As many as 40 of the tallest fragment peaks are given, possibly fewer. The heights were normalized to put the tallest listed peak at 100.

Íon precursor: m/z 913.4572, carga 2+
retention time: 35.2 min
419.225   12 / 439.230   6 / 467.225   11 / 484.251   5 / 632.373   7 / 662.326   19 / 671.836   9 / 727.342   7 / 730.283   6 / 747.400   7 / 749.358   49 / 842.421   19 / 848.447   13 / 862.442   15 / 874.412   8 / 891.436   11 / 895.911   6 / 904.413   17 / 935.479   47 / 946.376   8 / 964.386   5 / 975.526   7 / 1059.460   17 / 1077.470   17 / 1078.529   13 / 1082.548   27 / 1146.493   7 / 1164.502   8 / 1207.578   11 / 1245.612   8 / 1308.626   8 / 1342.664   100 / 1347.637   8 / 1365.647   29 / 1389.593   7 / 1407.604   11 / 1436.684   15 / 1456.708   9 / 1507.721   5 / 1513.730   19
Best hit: AAGIGNPYFSTDTTAALR, 99%
Modifications: none; Precursor mass error: -0.4 ppm; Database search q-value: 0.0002; Source protein: Uridylate kinase (pyrH, P65935); Location: 133-150; Taxon: Staphylococcus aureus; Measured neutral mass: 1824.900 Da; Termini: one end was not made by the enzyme; Order not fixed by the main ion series: G3-I4, T13-R18
Fragment ions:
419.225   12 = n/a / 439.230   6 = n/a / 467.225   11 = b(6)-NH3 / 484.251   5 = b(6) / 632.373   7 = y(6) / 662.326   19 = n/a / 671.836   9 = y(12) 2+ / 727.342   7 = b(8)-NH3 / 730.283   6 = n/a / 747.400   7 = y(7) / 749.358   49 = n/a / 842.421   19 = y(16) 2+ / 848.447   13 = y(8) / 862.442   15 = n/a / 874.412   8 = b(9)-NH3 / 891.436   11 = b(9) / 895.911   6 = n/a / 904.413   17 = n/a / 935.479   47 = y(9) / 946.376   8 = n/a / 964.386   5 = n/a / 975.526   7 = n/a / 1059.460   17 = n/a / 1077.470   17 = n/a / 1078.529   13 = n/a / 1082.548   27 = y(10) / 1146.493   7 = n/a / 1164.502   8 = n/a / 1207.578   11 = n/a / 1245.612   8 = y(11) / 1308.626   8 = n/a / 1342.664   100 = y(12) / 1347.637   8 = n/a / 1365.647   29 = n/a / 1389.593   7 = n/a / 1407.604   11 = n/a / 1436.684   15 = n/a / 1456.708   9 = y(13) / 1507.721   5 = n/a / 1513.730   19 = y(14)

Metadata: The specimen is from Staphylococcus aureus. The digest was prepared with trypsin. Data were collected with CID fragmentation on LTQ Orbitrap.